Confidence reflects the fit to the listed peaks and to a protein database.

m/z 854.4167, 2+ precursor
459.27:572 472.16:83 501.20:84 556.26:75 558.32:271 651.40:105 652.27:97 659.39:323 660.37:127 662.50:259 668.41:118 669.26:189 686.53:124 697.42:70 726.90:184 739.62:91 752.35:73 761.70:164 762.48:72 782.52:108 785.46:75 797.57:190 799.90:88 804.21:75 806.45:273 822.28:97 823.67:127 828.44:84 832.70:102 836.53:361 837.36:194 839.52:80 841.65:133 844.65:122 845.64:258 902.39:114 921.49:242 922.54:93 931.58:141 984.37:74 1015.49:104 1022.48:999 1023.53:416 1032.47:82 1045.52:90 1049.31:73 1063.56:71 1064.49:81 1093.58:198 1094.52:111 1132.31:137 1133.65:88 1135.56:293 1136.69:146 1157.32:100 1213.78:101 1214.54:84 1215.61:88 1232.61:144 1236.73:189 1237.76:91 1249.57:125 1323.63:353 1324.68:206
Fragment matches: 459.27 (y4), 558.32 (y5 +V), 659.39 (y6 +T), 806.45 (y7 +F), 921.49 (y8 +D), 1022.48 (y9 +T), 1135.56 (y10 +I), 1236.73 (y11 +T), 797.57 (y15²⁺), 472.16 (b5), 902.39 (b9), 1049.31 (b10 +F), 1249.57 (b12 +TV), 556.26 (b6-NH3), 669.26 (b7-NH3), 1032.47 (b10-NH3), 1232.61 (b12-NH3), 845.64 (precursor-H2O²⁺), 660.37 (y6+i), 922.54 (y8+i), 1023.53 (y9+i), 1136.69 (y10+i), 1237.76 (y11+i)
What it could be:
* NAGNDTITDFTVGNIR (firm, 99%)
PTMs: none
Elemental formula: C71H114N22O27
Monoisotopic mass: 1706.8224 Da
Precursor error: -2.1 ppm
Bonds covered: 9 of 15
Observed mass: 1706.819 Da

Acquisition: Species listed for the study: Bathymodiolus thermophilus and Bathymodiolus azoricus. The sample: material: gill tissue. Proteolytic enzyme: trypsin. Fragments were measured at unit resolution, so match them within 0.5 m/z.